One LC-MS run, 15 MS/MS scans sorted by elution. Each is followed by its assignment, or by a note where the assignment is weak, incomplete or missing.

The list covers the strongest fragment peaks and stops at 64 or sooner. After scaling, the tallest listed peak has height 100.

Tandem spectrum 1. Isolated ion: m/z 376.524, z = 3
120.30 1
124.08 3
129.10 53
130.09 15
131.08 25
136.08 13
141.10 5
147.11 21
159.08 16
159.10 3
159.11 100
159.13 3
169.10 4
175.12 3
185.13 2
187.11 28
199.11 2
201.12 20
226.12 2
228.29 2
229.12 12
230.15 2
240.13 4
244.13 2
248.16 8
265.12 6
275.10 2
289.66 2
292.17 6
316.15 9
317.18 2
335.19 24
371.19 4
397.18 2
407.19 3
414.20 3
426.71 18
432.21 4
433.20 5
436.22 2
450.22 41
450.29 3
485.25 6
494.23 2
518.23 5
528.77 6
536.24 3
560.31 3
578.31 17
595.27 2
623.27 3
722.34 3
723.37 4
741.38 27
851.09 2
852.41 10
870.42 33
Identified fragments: 147.11 = y1 | 248.16 = y2 | 335.19 = y3 | 450.22 = y4 | 578.31 = y5 | 289.66 = y5++ | 741.38 = y6 | 371.19 = y6++ | 870.42 = y7 | 485.25 = y8++ | 528.77 = y9++ | 159.08 = b2 | 129.10 = y1-H2O | 130.09 = y1-NH3 | 317.18 = y3-H2O | 159.10 = y3-H2O++ | 432.21 = y4-H2O | 723.37 = y6-H2O | 852.41 = y7-H2O | 426.71 = y7-H2O++ | 240.13 = b3-H2O | 131.08 = a2 | 230.15 = a3 | 159.11 = internal SV-CO | 169.10 = internal SV-H2O | 187.11 = internal SV | 201.12 = internal VE-CO | 229.12 = internal VE | 292.17 = internal YK | 316.15 = internal SVE | 407.19 = internal YKD | 494.23 = internal YKDS | 536.24 = internal EYKD | 136.08 = imm Y
Possible identities:
1) ASVEYKDSTK | 99%
Calculated mass: 1126.5506 Da; Intensity explained: 90%

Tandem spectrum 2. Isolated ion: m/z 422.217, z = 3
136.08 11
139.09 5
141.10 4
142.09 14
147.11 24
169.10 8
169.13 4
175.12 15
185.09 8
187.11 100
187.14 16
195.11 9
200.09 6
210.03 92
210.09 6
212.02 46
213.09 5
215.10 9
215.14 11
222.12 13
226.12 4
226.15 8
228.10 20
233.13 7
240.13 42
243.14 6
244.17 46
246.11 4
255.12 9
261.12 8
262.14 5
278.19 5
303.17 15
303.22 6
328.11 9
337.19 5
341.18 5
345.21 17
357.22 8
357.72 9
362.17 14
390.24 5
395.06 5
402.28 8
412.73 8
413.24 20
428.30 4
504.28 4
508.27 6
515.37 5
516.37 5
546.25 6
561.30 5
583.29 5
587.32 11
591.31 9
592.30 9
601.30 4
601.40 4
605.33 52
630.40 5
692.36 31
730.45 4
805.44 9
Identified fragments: 147.11 = y1 | 262.14 = y2 | 390.24 = y3 | 504.28 = y4 | 591.31 = y5 | 692.36 = y6 | 805.44 = y7 | 215.10 = b2 | 187.11 = a2 | 228.10 = internal GST-H2O | 246.11 = internal GST
Possible identities:
1) DVGSTITSNKDK | 99%
Calculated mass: 1263.6307 Da; Intensity explained: 25%

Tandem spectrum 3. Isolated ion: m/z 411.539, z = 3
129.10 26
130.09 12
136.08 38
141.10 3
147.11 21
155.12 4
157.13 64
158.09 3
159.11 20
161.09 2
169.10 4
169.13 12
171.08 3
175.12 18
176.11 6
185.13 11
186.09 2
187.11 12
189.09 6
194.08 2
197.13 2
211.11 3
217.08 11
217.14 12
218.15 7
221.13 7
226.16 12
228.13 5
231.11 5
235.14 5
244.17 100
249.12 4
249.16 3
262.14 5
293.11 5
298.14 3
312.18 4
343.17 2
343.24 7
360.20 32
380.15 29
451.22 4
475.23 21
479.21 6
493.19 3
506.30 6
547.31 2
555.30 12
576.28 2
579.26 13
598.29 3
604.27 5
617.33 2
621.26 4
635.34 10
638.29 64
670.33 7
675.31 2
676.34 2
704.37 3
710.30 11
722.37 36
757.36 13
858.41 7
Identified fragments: 175.12 = y1 | 312.18 = y2 | 555.30 = y5 | 670.33 = y6 | 757.36 = y7 | 858.41 = y8 | 228.13 = b2 | 158.09 = y1-NH3 | 211.11 = b2-NH3
Possible identities:
1) VQFTSDGSVHR | 90%
Calculated mass: 1231.5945 Da; Intensity explained: 9%
Apparently also in the isolation window: VSEYVPK/2 at m/z 411.22, with 147.11 = y1 | 187.11 = b2 | 244.17 = y2 | 343.24 = y3 | 479.21 = b4 | 506.30 = y4 | 635.34 = y5 | 722.37 = y6

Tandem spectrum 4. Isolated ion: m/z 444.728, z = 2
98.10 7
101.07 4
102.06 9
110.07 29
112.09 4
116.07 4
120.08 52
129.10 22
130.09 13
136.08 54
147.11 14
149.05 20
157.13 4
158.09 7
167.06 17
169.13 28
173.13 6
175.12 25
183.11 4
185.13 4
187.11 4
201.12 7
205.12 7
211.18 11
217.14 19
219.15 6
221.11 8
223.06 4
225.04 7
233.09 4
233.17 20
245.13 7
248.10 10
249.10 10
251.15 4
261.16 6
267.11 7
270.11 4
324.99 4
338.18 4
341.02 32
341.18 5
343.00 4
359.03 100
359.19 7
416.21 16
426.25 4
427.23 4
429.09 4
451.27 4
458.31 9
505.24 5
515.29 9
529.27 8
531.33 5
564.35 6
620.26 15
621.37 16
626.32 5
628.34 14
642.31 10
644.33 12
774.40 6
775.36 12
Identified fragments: 147.11 = y1 | 359.19 = y3 | 416.21 = y4 | 515.29 = y5 | 644.33 = y6 | 775.36 = y7 | 129.10 = y1-H2O | 130.09 = y1-NH3 | 341.18 = y3-H2O | 626.32 = y6-H2O | 217.14 = a2 | 102.06 = imm E
Possible identities:
1) LMEVGPDK | 90%
Calculated mass: 887.4423 Da; Intensity explained: 18%

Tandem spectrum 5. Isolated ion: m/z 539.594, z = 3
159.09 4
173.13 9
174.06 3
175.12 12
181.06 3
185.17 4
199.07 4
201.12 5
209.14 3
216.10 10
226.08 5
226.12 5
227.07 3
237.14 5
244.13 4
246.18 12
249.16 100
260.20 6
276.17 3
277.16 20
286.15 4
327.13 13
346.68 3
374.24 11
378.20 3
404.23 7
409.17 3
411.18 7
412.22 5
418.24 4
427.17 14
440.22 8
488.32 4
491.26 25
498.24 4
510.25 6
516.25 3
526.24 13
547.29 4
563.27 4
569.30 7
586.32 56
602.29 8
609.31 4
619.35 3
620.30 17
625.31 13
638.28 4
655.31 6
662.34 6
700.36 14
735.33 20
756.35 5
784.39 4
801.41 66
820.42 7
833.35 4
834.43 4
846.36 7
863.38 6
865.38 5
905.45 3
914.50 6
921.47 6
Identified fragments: 175.12 = y1 | 276.17 = y2 | 418.24 = y4 | 547.29 = y5 | 820.42 = y8 | 921.47 = y9 | 201.12 = b2 | 173.13 = a2 | 159.09 = imm W
Possible identities:
1) VTWDGHTSSVEAATR | 90%
Calculated mass: 1615.7590 Da; Intensity explained: 8%
Apparently also in the isolation window: YITNPDNLK/2 at m/z 539.28, with 260.20 = y2 | 277.16 = b2 | 374.24 = y3 | 378.20 = b3 | 586.32 = y5 | 700.36 = y6 | 801.41 = y7 | 914.50 = y8

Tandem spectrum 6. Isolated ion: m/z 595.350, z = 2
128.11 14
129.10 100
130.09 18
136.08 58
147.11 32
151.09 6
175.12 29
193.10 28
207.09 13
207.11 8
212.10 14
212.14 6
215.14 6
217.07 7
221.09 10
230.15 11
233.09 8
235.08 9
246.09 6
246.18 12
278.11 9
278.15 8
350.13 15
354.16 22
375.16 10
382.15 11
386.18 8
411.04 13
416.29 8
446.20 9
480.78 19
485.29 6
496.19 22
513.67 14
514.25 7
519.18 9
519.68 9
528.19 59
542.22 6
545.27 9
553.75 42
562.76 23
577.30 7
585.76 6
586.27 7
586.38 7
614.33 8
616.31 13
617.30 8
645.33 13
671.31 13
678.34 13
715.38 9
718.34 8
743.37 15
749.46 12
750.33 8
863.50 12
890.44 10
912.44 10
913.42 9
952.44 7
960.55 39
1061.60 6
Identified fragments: 147.11 = y1 | 246.18 = y2 | 416.29 = y4 | 749.46 = y7 | 863.50 = y8 | 960.55 = y9 | 480.78 = y9++ | 1061.60 = y10 | 230.15 = b2 | 129.10 = y1-H2O | 130.09 = y1-NH3 | 212.14 = b2-H2O | 446.20 = internal PNYA | 545.27 = internal PNYAV | 616.31 = internal PNYAVA | 136.08 = imm Y
Possible identities:
1) KTPNYAVAVVK | 99%
Calculated mass: 1188.6867 Da; Intensity explained: 37%

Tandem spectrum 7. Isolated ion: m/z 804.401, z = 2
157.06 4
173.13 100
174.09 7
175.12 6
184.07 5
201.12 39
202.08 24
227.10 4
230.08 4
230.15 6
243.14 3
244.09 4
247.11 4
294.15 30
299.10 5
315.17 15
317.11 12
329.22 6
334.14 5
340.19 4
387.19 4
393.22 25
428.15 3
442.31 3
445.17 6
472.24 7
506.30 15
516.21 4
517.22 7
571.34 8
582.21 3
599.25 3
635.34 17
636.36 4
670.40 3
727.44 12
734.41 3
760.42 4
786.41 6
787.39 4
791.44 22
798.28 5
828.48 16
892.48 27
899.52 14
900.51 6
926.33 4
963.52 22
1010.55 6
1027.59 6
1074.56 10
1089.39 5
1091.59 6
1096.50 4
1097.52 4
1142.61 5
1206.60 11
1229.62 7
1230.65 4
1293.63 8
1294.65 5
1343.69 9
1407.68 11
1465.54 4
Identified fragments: 294.15 = y2 | 393.22 = y3 | 506.30 = y4 | 635.34 = y5 | 734.41 = y6 | 791.44 = y7 | 892.48 = y8 | 963.52 = y9 | 1091.59 = y10 | 1206.60 = y11 | 1293.63 = y12 | 1407.68 = y13 | 201.12 = b2 | 315.17 = b3 | 230.15 = y2-CH4SO | 329.22 = y3-CH4SO | 442.31 = y4-CH4SO | 571.34 = y5-CH4SO | 727.44 = y7-CH4SO | 828.48 = y8-CH4SO | 899.52 = y9-CH4SO | 1074.56 = y10-NH3 | 1142.61 = y11-CH4SO | 1343.69 = y13-CH4SO | 173.13 = a2 | 174.09 = internal NS-CO | 184.07 = internal NS-H2O | 202.08 = internal NS | 243.14 = internal EI | 244.09 = internal DQ | 247.11 = internal VM(+15.99) | 299.10 = internal NSD-H2O | 317.11 = internal NSD | 387.19 = internal TGVE | 445.17 = internal NSDQ
Possible identities:
1) TVNSDQATGVEIVM(+15.99)K | 99%
Calculated mass: 1606.7872 Da; Intensity explained: 79%

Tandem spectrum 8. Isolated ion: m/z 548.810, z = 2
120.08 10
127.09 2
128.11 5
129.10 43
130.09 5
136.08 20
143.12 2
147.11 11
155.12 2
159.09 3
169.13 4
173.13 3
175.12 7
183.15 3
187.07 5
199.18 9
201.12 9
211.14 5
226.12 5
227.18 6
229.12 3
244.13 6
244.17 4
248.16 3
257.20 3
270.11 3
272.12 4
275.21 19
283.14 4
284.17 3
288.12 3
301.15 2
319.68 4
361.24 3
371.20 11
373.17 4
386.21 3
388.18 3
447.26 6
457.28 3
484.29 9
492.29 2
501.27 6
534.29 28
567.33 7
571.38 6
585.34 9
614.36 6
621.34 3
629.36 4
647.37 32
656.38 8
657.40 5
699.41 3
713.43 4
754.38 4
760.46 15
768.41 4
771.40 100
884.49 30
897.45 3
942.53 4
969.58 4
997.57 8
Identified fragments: 175.12 = y1 | 657.40 = y5 | 942.53 = y8 | 270.11 = b3 | 127.09 = a2
Possible identities:
1) GPDAVQQLLR | 65%
2) EVIVTRDHK | 5%
The evidence is split between these peptides.
Apparently also in the isolation window: RVDITADIILSGDKK/3 at m/z 548.65, with 147.11 = y1 | 275.21 = y2 | 371.20 = b3 | 447.26 = y4 | 484.29 = b4 | 534.29 = y5 | 647.37 = y6 | 656.38 = b6 | 760.46 = y7 | 771.40 = b7 | 884.49 = b8 | 997.57 = b9

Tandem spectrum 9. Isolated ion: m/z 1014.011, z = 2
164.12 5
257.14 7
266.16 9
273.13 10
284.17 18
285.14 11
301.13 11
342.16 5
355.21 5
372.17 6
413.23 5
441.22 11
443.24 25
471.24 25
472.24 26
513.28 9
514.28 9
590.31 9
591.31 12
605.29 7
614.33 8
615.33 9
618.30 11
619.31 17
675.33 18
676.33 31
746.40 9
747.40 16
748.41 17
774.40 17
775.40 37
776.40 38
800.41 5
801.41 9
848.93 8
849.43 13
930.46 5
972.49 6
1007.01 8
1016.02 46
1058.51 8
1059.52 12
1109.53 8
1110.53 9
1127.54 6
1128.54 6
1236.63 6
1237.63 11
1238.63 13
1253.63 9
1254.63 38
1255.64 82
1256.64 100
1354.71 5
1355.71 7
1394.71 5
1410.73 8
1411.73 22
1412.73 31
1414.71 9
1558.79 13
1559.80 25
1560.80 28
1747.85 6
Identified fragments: 284.17 = y2 | 355.21 = y3 | 513.28 = y5 | 614.33 = y6 | 800.41 = y7 | 1253.63 = y12 | 471.24 = b4 | 618.30 = b5 | 675.33 = b6 | 774.40 = b7 | 266.16 = y2-H2O | 443.24 = a4 | 590.31 = a5 | 746.40 = a7
Possible identities:
1) VAYHFGVPVGAEWTGTAHK | 90%
Calculated mass: 2026.0061 Da; Intensity explained: 17%

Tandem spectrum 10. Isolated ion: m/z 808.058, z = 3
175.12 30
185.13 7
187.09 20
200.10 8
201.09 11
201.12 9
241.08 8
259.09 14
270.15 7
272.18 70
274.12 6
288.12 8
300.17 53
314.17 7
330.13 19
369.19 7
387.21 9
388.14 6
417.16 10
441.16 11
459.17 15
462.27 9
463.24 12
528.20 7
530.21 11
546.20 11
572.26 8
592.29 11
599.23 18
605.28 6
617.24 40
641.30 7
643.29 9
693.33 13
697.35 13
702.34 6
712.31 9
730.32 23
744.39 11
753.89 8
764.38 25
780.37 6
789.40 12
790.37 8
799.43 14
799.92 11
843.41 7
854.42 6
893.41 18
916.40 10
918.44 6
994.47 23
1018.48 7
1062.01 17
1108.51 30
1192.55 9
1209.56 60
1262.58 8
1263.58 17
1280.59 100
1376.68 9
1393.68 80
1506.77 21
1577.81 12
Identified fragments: 175.12 = y1 | 463.24 = y3 | 592.29 = y4 | 693.33 = y5 | 764.38 = y6 | 893.41 = y7 | 994.47 = y8 | 1108.51 = y9 | 1209.56 = y10 | 605.28 = y10++ | 1280.59 = y11 | 1393.68 = y12 | 697.35 = y12++ | 1506.77 = y13 | 753.89 = y13++ | 1577.81 = y14 | 789.40 = y14++ | 918.44 = y16++ | 1018.48 = y18++ | 1062.01 = y19++ | 300.17 = b2 | 387.21 = b3 | 916.40 = b8 | 1192.55 = y10-NH3 | 1262.58 = y11-H2O | 1263.58 = y11-NH3 | 369.19 = b3-H2O | 272.18 = a2 | 185.13 = internal AI | 201.09 = internal AE | 241.08 = internal EE-H2O | 259.09 = internal EE | 274.12 = internal WS | 288.12 = internal SAE | 314.17 = internal EAI | 330.13 = internal AEE | 388.14 = internal EEE | 417.16 = internal SAEE
Possible identities:
1) IWSAEEEAIIATNTEATEC(+57.02)KR | 99%
Calculated mass: 2421.1482 Da; Intensity explained: 72%

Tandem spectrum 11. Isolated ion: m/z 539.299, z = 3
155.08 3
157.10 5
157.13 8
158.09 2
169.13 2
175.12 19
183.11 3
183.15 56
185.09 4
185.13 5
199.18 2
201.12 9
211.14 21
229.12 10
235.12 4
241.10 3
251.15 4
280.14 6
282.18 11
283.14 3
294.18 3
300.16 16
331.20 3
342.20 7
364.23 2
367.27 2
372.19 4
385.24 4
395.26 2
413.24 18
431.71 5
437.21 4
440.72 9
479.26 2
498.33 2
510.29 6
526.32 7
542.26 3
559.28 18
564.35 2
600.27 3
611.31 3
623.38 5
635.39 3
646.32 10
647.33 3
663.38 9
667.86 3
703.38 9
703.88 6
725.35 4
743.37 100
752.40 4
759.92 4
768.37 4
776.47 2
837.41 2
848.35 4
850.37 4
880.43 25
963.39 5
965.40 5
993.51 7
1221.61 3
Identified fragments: 175.12 = y1 | 559.28 = y5 | 280.14 = y5++ | 646.32 = y6 | 743.37 = y7 | 372.19 = y7++ | 880.43 = y8 | 440.72 = y8++ | 993.51 = y9 | 667.86 = y12++ | 759.92 = y14++ | 211.14 = b2 | 282.18 = b3 | 395.26 = b4 | 510.29 = b5 | 623.38 = b6 | 158.09 = y1-NH3 | 542.26 = y5-NH3 | 725.35 = y7-H2O | 431.71 = y8-H2O++ | 183.15 = a2 | 367.27 = a4 | 157.10 = internal PS-CO | 157.13 = internal LA-CO | 185.09 = internal PS | 185.13 = internal LA | 201.12 = internal ID-CO | 229.12 = internal ID | 235.12 = internal HP | 251.15 = internal LH | 300.16 = internal AID | 342.20 = internal IDL | 364.23 = internal LLH | 413.24 = internal LAID | 479.26 = internal DLLH
Possible identities:
1) PLAIDLLHPSPASER | 99%
Calculated mass: 1614.8730 Da; Intensity explained: 79%

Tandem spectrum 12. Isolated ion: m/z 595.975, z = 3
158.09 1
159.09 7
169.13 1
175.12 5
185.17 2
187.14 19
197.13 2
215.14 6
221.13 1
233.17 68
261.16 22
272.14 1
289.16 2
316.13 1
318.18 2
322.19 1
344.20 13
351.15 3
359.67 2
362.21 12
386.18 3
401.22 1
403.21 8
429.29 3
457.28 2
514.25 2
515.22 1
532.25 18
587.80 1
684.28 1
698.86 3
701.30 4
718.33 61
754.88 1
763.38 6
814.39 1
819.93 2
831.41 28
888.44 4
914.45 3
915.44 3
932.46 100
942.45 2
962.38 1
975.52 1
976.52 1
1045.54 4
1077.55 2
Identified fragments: 175.12 = y1 | 322.19 = y2 | 1077.55 = y9 | 698.86 = y11++ | 763.38 = y12++ | 819.93 = y13++ | 261.16 = b2 | 158.09 = y1-NH3 | 754.88 = y12-NH3++ | 233.17 = a2 | 362.21 = a3 | 159.09 = imm W
Possible identities:
1) FIEYRPQTGSWVFR | 90%
Calculated mass: 1784.8998 Da; Intensity explained: 29%
Apparently also in the isolation window: FITLWENNR/2 at m/z 596.81, with 289.16 = y2 | 403.21 = y3 | 532.25 = y4 | 718.33 = y5 | 831.41 = y6 | 932.46 = y7 | 1045.54 = y8

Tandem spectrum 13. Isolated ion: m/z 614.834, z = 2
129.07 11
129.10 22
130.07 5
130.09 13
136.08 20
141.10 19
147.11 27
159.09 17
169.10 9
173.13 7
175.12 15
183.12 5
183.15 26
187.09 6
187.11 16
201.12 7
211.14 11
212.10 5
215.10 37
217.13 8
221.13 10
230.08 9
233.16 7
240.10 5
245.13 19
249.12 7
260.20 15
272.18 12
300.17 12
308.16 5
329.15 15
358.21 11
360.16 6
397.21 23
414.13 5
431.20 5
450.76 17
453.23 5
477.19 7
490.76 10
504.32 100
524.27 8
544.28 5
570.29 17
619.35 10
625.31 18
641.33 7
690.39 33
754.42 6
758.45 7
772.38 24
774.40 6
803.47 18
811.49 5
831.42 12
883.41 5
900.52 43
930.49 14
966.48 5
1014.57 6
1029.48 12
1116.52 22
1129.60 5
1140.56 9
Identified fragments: 147.11 = y1 | 260.20 = y2 | 504.32 = y4 | 619.35 = y5 | 690.39 = y6 | 803.47 = y7 | 900.52 = y8 | 450.76 = y8++ | 1014.57 = y9 | 1129.60 = y10 | 215.10 = b2 | 329.15 = b3 | 129.10 = y1-H2O | 130.09 = y1-NH3 | 187.11 = a2 | 183.15 = internal PI-CO | 211.14 = internal PI | 212.10 = internal NP | 217.13 = internal PF-CO | 230.08 = internal DN | 245.13 = internal PF | 358.21 = internal PFI | 360.16 = internal DPF | 397.21 = internal PIAD | 641.33 = internal PIADPF
Possible identities:
1) VDNPIADPFIK | 99%
Calculated mass: 1227.6499 Da; Intensity explained: 57%

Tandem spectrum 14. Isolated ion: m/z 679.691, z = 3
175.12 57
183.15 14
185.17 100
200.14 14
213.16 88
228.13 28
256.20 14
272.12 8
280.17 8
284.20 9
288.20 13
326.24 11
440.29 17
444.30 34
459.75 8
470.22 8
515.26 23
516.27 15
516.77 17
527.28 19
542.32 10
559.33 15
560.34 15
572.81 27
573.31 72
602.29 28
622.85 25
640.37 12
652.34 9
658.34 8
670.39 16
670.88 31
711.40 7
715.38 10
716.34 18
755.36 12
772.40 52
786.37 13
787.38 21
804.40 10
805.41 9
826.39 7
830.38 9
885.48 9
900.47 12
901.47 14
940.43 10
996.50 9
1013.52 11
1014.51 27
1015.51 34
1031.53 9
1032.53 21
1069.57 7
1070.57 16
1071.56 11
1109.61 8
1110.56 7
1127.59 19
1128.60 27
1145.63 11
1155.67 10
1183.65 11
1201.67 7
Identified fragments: 175.12 = y1 | 515.26 = y4 | 602.29 = y5 | 715.38 = y6 | 772.40 = y7 | 885.48 = y8 | 1070.57 = y10 | 213.16 = b2 | 185.17 = a2 | 272.12 = internal GDV | 284.20 = internal LGL | 470.22 = internal PISGD
Possible identities:
1) LVPISGDVGEANLGLSPQDR | 90%
Calculated mass: 2036.0538 Da; Intensity explained: 33%

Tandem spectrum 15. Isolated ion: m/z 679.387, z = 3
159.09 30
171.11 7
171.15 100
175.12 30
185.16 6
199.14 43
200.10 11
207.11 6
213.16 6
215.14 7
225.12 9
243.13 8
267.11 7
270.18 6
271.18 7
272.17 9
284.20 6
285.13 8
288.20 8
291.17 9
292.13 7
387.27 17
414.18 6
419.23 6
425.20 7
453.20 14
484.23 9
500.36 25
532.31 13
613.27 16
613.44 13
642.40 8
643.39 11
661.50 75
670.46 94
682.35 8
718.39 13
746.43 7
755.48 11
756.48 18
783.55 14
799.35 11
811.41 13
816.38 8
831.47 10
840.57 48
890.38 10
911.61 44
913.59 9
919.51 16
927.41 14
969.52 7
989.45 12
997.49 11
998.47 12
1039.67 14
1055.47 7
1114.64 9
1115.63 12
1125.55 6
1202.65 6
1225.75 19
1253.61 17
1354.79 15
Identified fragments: 175.12 = y1 | 288.20 = y2 | 387.27 = y3 | 500.36 = y4 | 613.44 = y5 | 670.46 = y6 | 783.55 = y7 | 840.57 = y8 | 911.61 = y9 | 1039.67 = y10 | 1225.75 = y11 | 1354.79 = y12 | 746.43 = y13++ | 919.51 = y16++ | 199.14 = b2 | 270.18 = b3 | 811.41 = b7 | 997.49 = b8 | 1125.55 = b9 | 1253.61 = b11 | 271.18 = y2-NH3 | 171.15 = a2 | 171.11 = internal VA | 185.16 = internal IV-CO | 200.10 = internal AQ | 213.16 = internal IV | 267.11 = internal HE | 284.20 = internal IGL | 285.13 = internal FH | 414.18 = internal FHE | 159.09 = imm W
Possible identities:
1) VVAQFHEWQAGIGLIVLR | 99%
Calculated mass: 2035.1367 Da; Intensity explained: 63%
Apparently also in the isolation window: M(+15.99)NC(+57.02)MEYAYQLWLQGSK/3 at m/z 679.96, with 291.17 = y3 | 419.23 = y4 | 532.31 = y5 | 718.39 = y6 | 831.47 = y7

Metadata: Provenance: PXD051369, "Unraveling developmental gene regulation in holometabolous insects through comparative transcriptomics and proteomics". This one is from Bombyx mori. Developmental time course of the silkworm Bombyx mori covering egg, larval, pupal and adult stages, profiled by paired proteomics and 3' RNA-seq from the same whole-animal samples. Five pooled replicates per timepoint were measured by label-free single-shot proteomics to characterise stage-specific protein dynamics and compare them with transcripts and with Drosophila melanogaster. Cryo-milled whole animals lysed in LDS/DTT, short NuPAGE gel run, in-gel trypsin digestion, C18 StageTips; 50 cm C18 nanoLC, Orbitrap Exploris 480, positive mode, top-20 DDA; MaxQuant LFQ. Sample conditions: material: whole animal; time: egg, freshly laid (white); stage: egg. Enzyme used for proteolysis: trypsin. The mass spectrometer used was Orbitrap Exploris 480, with HCD as the fragmentation method.